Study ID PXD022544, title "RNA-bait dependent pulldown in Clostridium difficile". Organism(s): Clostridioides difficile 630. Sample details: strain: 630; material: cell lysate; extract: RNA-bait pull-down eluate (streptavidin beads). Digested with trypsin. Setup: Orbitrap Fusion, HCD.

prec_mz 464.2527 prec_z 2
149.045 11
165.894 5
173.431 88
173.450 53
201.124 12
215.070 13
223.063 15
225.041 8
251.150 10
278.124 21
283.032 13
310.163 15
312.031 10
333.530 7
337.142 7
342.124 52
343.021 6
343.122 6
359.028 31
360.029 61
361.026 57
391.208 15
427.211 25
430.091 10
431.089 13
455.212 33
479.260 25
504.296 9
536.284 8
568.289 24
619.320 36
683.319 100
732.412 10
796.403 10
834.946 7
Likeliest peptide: M[Oxidation]GHLLDII
Certainty: 0.99
Other possibilities: none found
Calculated mass: 926.4895 Da
Organism: Clostridioides difficile
Residues whose order the peaks leave open: M1-H3
Identified fragments:
ion	m/z
b6	683.32
b3	342.12
b6-64	619.32
b4	455.21
internal HLLD	479.26
a4	427.21
b5	568.29
b3-64	278.12
b4-64	391.21
b7	796.40
b5-64	504.30